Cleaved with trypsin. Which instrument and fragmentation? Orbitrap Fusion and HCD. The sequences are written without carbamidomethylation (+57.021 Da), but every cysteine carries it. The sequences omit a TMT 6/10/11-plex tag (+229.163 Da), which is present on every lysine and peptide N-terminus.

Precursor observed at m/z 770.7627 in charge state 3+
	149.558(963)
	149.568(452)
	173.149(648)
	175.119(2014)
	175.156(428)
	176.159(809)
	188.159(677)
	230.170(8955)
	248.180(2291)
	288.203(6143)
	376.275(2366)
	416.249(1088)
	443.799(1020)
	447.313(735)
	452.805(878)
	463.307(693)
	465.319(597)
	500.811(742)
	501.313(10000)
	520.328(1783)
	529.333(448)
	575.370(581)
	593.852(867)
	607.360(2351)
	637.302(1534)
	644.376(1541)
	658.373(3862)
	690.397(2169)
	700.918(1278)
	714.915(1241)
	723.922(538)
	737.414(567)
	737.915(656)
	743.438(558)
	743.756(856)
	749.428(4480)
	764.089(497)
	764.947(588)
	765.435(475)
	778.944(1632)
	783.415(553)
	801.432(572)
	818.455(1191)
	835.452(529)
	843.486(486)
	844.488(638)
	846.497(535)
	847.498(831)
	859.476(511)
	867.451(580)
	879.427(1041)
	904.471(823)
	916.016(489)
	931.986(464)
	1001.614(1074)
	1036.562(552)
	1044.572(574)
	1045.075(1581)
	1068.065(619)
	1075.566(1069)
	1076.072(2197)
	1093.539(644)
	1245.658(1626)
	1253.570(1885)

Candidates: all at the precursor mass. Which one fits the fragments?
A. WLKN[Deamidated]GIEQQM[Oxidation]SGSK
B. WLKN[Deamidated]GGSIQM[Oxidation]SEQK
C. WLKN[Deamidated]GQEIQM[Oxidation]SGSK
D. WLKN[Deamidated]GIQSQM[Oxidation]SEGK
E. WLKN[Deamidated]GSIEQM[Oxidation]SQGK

The answer is C, WLKN[Deamidated]GQEIQM[Oxidation]SGSK. Matches (b and y ions) = 11 for A, 7 for B, 13 for C, 6 for D and 6 for E.

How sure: almost certain, 99%
Annotated peaks:
y1 376.275
y2 463.307
y3 520.328
y4 607.360
b1 416.249
b2 529.333
b3^2+ 443.799
b4 1001.614
b4^2+ 501.313
b6^2+ 593.852
b7^2+ 658.373
b8^2+ 714.915
b9^2+ 778.944
y5-64 690.397
y6-64 818.455
y10-64 1245.658
precursor-64^3+ 749.428
tag ion 230.170